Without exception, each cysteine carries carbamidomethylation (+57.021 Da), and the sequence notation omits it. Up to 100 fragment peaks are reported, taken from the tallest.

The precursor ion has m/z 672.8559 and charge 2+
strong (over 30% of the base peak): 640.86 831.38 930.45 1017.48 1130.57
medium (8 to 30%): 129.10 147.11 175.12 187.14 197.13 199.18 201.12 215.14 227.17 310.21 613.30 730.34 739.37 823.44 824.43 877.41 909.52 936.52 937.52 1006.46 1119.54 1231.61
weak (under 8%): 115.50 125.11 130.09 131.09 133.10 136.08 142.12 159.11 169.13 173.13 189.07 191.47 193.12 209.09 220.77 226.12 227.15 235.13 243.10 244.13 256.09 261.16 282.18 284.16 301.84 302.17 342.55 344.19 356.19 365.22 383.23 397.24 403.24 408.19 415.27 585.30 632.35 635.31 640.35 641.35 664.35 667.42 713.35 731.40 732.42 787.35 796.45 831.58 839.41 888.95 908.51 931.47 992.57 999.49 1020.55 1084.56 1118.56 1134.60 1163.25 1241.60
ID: LTISVTD[Dehydrated]TEVER
Estimated probability: 0.40
Competing matches: LTISVTDT[Dehydrated]EVER, probability 0.25; LTISVTDTE[Dehydrated]VER, probability 0.20
The site of the modification is ambiguous.
Organism: Saccharomyces cerevisiae | Neutral mass: 1343.697 Da
What each peak is under the best match:
internal IS-CO	173.13
y_1	175.12
a_2	187.14
b_2-H2O	197.13
internal IS	201.12
b_2	215.14
internal TIS-H2O	284.16
internal TIS	302.17
b_3-H2O	310.21
b_4-H2O	397.24
y_6	730.34
y_7	831.38
y_8	930.45
y_9	1017.48
y_10	1130.57
y_11	1231.61

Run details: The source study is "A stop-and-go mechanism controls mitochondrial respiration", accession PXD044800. The biological material was derived from Saccharomyces cerevisiae. Conditions of this sample: material: mitochondria. Enzymatic digestion was performed using trypsin. The experiment used Orbitrap Exploris 480 as its mass spectrometer.